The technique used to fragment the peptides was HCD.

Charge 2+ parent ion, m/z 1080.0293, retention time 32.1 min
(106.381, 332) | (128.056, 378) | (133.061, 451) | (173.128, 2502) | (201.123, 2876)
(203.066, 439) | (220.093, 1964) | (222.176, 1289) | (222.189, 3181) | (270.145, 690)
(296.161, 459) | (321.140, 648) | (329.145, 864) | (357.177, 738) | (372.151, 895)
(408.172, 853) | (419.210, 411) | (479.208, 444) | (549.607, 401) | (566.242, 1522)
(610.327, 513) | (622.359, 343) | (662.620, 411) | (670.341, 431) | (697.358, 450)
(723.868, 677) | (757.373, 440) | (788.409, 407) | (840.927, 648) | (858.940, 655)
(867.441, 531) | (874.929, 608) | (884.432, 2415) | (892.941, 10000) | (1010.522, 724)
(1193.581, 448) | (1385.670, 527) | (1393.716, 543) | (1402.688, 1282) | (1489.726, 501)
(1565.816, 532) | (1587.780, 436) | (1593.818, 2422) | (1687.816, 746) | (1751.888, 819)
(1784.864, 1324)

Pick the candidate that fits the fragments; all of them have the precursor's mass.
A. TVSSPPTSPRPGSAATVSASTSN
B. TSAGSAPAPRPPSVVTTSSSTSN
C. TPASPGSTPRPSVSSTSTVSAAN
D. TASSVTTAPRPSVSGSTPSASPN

Best fit: A

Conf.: very strong, 99%
What each peak is: 133.061 y1, 173.128 a2, 201.123 b2, 203.066 y2-NH3, 220.093 y2, 270.145 b3-H2O, 296.161 internal-PPT, 321.140 y3, 357.177 b4-H2O, 408.172 y4, 479.208 y5, 566.242 y6, 670.341 b7, 697.358 b15²⁺, 757.373 b8, 788.409 b17-H2O²⁺, 840.927 b18²⁺, 867.441 b19-H2O²⁺, 884.432 y19-NH3²⁺, 892.941 y19²⁺, 1010.522 b10, 1385.670 y15-NH3, 1393.716 b15, 1402.688 y15, 1489.726 y16, 1593.818 b17, 1687.816 y18, 1751.888 b19, 1784.864 y19